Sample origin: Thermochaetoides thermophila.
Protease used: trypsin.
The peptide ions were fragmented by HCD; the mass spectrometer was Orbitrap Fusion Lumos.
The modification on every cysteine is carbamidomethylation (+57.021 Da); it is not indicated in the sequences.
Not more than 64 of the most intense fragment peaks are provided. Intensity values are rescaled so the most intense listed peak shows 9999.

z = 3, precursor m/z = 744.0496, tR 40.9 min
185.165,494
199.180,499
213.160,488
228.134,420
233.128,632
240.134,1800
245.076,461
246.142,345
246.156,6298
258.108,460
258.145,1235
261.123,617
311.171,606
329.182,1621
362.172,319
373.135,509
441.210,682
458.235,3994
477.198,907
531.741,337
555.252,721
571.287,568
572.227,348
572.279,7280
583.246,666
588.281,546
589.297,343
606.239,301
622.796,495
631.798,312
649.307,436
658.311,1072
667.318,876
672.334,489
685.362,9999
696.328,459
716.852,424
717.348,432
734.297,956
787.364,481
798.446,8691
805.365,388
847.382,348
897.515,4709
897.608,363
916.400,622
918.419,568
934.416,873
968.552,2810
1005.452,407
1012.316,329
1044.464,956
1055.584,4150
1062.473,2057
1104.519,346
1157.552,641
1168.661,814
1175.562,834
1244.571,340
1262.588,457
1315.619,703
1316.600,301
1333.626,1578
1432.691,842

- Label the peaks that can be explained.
  246.156 (y2), 458.235 (y4), 572.279 (y5), 685.362 (y6), 798.446 (y7), 897.515 (y8), 968.552 (y9), 1055.584 (y10), 1168.661 (y11), 258.145 (b2), 329.182 (b3), 589.297 (b5), 805.365 (b7), 934.416 (b8), 1062.473 (b9), 531.741 (b9++), 1175.562 (b10), 588.281 (b10++), 1262.588 (b11), 631.798 (b11++), 1333.626 (b12), 667.318 (b12++), 1432.691 (b13), 716.852 (b13++), 441.210 (y4-NH3), 555.252 (y5-NH3), 240.134 (b2-H2O), 311.171 (b3-H2O), 571.287 (b5-H2O), 672.334 (b6-H2O), 787.364 (b7-H2O), 916.400 (b8-H2O), 1044.464 (b9-H2O), 1157.552 (b10-H2O), 1244.571 (b11-H2O), 622.796 (b11-H2O++), 1315.619 (b12-H2O), 1316.600 (b12-NH3), 658.311 (b12-H2O++), 185.165 (int(VL-CO)), 213.160 (int(VL)), 228.134 (int(LN)), 233.128 (int(PY-CO)), 245.076 (int(DE)), 258.108 (int(EQ)), 261.123 (int(PY)), 362.172 (int(PYT)), 373.135 (int(DEQ)), 477.198 (int(PYTD)), 606.239 (int(PYTDE)), 734.297 (int(PYTDEQ)), 717.348 (b13++ 13C)

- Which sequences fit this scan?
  {"EKAPYTDEQLSAVLLNPDAR": "confident, 99%"}